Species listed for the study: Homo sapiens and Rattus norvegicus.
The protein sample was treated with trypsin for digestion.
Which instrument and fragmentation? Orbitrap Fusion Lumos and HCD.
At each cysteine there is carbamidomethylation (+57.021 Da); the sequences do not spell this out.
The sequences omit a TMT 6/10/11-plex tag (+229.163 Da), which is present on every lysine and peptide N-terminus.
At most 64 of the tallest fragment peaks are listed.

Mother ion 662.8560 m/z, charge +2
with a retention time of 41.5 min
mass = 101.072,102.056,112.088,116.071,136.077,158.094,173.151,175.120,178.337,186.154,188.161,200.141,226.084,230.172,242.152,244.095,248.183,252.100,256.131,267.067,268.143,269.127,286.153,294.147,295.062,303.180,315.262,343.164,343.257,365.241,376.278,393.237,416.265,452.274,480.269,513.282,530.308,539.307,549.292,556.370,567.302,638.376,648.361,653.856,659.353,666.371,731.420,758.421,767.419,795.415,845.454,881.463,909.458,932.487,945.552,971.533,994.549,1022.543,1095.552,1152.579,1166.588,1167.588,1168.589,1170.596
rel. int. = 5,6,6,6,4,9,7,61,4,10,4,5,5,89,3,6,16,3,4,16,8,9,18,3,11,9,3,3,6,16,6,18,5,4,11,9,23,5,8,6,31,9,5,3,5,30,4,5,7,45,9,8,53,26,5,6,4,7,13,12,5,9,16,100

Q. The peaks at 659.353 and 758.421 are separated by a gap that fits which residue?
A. The spacing of 99.068 matches valine (V), whose residue mass is 99.068.

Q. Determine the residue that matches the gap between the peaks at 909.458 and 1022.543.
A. The spacing comes out at 113.085. That corresponds to leucine or isoleucine (L/I), residue mass 113.084.

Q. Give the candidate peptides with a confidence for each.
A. YSSVENIQR
How sure: 99%
Close rivals: nothing close

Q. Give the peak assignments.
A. 175.120 is y1+ +R | 303.180 is y2+ +Q | 416.265 is y3+ +I | 530.308 is y4+ +N | 659.353 is y5+ +E | 758.421 is y6+ +V | 845.454 is y7+ +S | 932.487 is y8+ +S | 393.237 is b1+ +Y | 480.269 is b2+ +S | 567.302 is b3+ +S | 666.371 is b4+ +V | 795.415 is b5+ +E | 909.458 is b6+ +N | 1022.543 is b7+ +I | 158.094 is y1-NH3+ | 286.153 is y2-NH3+ | 513.282 is y4-NH3+ | 549.292 is b3-H2O+ | 648.361 is b4-H2O+ | 365.241 is a1+ | 452.274 is a2+ | 539.307 is a3+ | 638.376 is a4+ | 767.419 is a5+ | 881.463 is a6+ | 994.549 is a7+ | 653.856 is precursor-H2O++ | 226.084 is internal EN-H2O | 242.152 is internal IQ | 244.095 is internal EN | 343.164 is internal VEN | 101.072 is imm(Q) | 102.056 is imm(E) | 112.088 is imm(R-NH3) | 136.077 is imm(Y) | 230.172 is intact tag

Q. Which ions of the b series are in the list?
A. b1, b2, b3, b4, b5, b6 and b7.